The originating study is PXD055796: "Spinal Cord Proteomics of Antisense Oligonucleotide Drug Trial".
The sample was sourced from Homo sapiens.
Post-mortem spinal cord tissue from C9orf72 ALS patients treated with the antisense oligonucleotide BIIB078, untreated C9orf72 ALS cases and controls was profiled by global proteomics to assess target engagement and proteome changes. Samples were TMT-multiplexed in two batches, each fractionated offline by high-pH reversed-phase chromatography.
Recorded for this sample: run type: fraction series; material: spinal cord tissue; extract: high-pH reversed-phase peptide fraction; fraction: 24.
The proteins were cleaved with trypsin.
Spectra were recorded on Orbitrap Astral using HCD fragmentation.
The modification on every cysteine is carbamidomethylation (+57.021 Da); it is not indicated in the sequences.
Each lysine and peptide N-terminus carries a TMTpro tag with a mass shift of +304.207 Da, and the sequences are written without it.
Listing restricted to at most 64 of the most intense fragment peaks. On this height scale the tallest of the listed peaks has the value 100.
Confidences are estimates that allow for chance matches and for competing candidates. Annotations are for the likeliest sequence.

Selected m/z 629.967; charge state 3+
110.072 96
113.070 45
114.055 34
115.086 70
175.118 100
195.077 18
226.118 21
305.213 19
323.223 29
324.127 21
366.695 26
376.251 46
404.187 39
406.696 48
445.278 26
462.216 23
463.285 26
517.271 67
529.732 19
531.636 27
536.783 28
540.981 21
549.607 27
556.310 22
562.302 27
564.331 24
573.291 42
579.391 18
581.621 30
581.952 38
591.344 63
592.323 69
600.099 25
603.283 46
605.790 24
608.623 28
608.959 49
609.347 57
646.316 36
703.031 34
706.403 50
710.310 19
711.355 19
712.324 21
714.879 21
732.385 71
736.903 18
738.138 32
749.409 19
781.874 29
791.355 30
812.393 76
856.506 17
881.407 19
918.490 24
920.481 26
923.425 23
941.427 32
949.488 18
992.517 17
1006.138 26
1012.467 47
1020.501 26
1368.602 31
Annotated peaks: y1 +R 175.118, y3 +ND 404.187, y4 +L 517.271, y5 +E 646.316, b1 +A 376.251, b2 +S 463.285, b3 +E 592.323, b11-NH3++ 791.355, a3 564.331, tag ion 305.213
Ranking: {"ASERAEM(ox)M(ox)ELNDR": "99%"}
Mods: oxidation on M7 and oxidation on M8 | Elemental formula: C68[13C]7H127N21[15N]2O29S2 | Share of listed intensity explained: 21% | Bond coverage: 7 of 12 | From protein: Glial fibrillary acidic protein (GFAP, P14136) | Species: Homo sapiens | Measured neutral mass: 1886.879 Da